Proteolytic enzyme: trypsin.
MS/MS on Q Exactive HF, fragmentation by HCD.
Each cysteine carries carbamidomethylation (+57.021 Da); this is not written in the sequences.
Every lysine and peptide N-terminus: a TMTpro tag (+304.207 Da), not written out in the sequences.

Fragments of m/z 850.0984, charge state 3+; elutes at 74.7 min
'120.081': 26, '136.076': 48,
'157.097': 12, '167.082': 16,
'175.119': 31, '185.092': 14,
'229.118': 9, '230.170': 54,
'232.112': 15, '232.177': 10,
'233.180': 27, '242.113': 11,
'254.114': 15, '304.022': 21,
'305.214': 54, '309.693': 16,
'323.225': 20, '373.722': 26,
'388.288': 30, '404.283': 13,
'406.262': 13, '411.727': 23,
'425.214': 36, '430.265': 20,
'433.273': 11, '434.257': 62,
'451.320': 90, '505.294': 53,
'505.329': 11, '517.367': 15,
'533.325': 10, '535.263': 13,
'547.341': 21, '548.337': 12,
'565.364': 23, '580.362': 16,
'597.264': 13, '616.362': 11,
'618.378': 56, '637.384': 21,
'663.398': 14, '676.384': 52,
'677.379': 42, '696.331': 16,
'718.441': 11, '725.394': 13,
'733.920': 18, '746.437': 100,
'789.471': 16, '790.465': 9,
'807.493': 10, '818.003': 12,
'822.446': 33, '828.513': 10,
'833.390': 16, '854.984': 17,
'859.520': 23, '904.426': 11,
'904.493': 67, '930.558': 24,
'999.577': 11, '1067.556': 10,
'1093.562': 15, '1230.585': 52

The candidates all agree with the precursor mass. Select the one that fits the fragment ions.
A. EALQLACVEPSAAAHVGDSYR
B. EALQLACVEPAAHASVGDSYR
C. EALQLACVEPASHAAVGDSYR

A, peptide EALQLACVEPSAAAHVGDSYR. The b and y ions that match come to 13 for A, 11 for B and 11 for C.

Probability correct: 0.99
Peak labels:
imm. Y 136.076
y1 175.119
cleaved tag 305.214
a1 406.262
y3 425.214
b1 434.257
b2 505.294
internal PSAAAH 535.263
y5 597.264
b3 618.378
y6 696.331
a4 718.441
b4 746.437
y7 833.390
b5 859.520
y8 904.426
b6 930.558
y12 1230.585